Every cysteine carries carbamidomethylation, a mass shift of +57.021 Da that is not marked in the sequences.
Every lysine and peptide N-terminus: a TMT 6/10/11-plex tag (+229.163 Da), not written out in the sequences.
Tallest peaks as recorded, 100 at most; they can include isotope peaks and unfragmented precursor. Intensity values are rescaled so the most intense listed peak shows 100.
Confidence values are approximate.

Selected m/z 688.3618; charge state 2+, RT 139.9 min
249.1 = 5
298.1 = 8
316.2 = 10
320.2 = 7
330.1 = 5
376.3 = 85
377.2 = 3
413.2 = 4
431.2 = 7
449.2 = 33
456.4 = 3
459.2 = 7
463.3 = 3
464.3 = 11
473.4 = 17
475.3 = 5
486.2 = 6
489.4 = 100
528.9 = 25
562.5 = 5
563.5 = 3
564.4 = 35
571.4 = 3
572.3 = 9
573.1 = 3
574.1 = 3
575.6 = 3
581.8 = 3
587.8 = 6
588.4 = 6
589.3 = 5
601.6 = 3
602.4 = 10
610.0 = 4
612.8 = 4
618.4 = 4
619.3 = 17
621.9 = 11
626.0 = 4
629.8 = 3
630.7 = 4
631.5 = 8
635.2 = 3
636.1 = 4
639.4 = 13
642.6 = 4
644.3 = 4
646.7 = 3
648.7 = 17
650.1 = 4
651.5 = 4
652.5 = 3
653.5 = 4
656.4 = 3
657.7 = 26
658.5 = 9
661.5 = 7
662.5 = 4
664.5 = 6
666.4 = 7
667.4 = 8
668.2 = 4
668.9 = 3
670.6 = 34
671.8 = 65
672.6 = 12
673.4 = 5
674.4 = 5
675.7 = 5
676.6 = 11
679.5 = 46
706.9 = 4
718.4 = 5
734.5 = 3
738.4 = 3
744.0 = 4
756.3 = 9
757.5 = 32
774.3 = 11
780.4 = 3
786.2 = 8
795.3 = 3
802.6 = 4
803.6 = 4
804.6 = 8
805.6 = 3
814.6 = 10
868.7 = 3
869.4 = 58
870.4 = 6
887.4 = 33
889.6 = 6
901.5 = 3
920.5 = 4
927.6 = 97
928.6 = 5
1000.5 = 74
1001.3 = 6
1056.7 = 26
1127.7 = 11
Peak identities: 249.1 (y2 +DD) | 320.2 (y3 +A) | 449.2 (y4 +E) | 619.3 (y6 +GI) | 718.4 (y7 +V) | 456.4 (b2 +IL) | 571.4 (b3 +D) | 658.5 (b4 +S) | 757.5 (b5 +V) | 814.6 (b6 +G) | 927.6 (b7 +I) | 1056.7 (b8 +E) | 1127.7 (b9 +A) | 431.2 (y4-H2O) | 679.5 (p-H2O 2+) | 928.6 (b7 13C)
First choice: ILDSVGIEADD 99%
Monoisotopic mass: 1374.7081 Da | Precursor error: +0.7 ppm | Share of listed intensity explained: 25% | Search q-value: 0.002 | Observed mass: 1374.709 Da | Specificity: one end was not made by the enzyme

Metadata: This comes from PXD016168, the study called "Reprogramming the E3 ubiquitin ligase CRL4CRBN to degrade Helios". Material from Homo sapiens was analysed. Digestion was done with trypsin. Fragment spectra were generated by CID and measured on Orbitrap Fusion Lumos. Fragment tolerance: 0.5 m/z.